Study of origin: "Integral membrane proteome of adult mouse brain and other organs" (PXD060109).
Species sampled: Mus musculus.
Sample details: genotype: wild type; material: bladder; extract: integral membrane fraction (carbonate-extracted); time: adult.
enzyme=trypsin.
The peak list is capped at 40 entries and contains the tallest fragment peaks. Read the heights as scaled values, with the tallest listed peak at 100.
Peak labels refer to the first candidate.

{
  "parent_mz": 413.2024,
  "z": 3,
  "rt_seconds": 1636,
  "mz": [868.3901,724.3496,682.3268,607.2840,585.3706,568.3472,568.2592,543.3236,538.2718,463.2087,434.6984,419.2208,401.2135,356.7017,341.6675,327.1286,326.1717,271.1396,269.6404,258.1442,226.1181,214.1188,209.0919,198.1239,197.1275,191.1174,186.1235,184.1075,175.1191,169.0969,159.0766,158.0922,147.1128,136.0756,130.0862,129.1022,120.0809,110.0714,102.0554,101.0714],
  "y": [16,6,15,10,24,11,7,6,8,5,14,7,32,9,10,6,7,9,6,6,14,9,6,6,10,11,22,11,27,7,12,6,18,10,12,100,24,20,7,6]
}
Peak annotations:
- y1 +R, 175.1191
- y3 +PE, 401.2135
- y4 +H, 538.2718
- y4²⁺, 269.6404
- y6 +GS, 682.3268
- y6²⁺, 341.6675
- y8 +GE, 868.3901
- y8²⁺, 434.6984
- b2 +(cam)-VN, 271.1396
- y1-NH3, 158.0922
- a1, 129.1022
- int. NV-CO, 186.1235
- int. NV, 214.1188
- imm(E), 102.0554
- imm(H), 110.0714
Proposed peptides: {"(cam)-VNVGEGSHPER": "60%", "VNVGE(cam)GSHPER": "15%"}
Same sequence; the site is what is uncertain.
Neutral mass: 1236.585 Da